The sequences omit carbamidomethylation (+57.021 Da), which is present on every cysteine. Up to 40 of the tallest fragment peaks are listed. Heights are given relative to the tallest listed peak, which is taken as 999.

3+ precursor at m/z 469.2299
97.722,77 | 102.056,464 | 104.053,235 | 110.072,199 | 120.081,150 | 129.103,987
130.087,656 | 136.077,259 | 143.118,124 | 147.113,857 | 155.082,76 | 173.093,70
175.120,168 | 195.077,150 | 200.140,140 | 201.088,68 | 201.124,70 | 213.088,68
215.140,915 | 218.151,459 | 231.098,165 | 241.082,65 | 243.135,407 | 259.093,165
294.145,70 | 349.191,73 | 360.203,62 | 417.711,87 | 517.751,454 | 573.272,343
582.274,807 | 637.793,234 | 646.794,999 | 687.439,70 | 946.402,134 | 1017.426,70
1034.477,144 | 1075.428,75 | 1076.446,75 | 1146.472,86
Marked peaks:
* 646.794 = y11++
* 129.103 = y1-H2O
* 215.140 = a2
* 147.113 = y1
* 582.274 = y10++
* 130.087 = y1-NH3
* 102.056 = Imm-E
* 218.151 = y2
* 517.751 = y9++
* 243.135 = b2
* 573.272 = y10-H2O++
* 104.053 = Imm-M
* 637.793 = y11-H2O++
* 231.098 = internal EE-CO
* 259.093 = internal EE
* 200.140 = y2-H2O
* 417.711 = y7++
* 349.191 = y3
* 201.124 = y2-NH3
* 173.093 = internal EA-CO
* 201.088 = internal EA
* 241.082 = internal EE-H2O
ID: IEEAEEREAMAK - 99%
Molecular formula: C57H96N16O23S
Intensity explained: 81%
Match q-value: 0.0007
Taxon: Nematostella vectensis
Observed mass: 1404.668 Da
Residues the ladder does not order: A4-E5, E6-A9

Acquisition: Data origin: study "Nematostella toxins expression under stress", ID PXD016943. The sample is from Nematostella vectensis. The study asks how abiotic stress affects venom (toxin) production in the sea anemone Nematostella vectensis from populations along a latitudinal cline. For proteomics, female polyps from a Massachusetts and a North Carolina population were exposed to a combined stress (heat, salinity, UV) or kept at control conditions, and their proteomes were compared by label-free quantification, with control and stress samples run in pairs and technical triplicates. Recorded for this sample: material: whole polyps (3 females pooled); strain: North Carolina population; treatment: control (20 °C, normal conditions). Cleavage enzyme: trypsin. Fragment spectra were generated by HCD and measured on Q Exactive.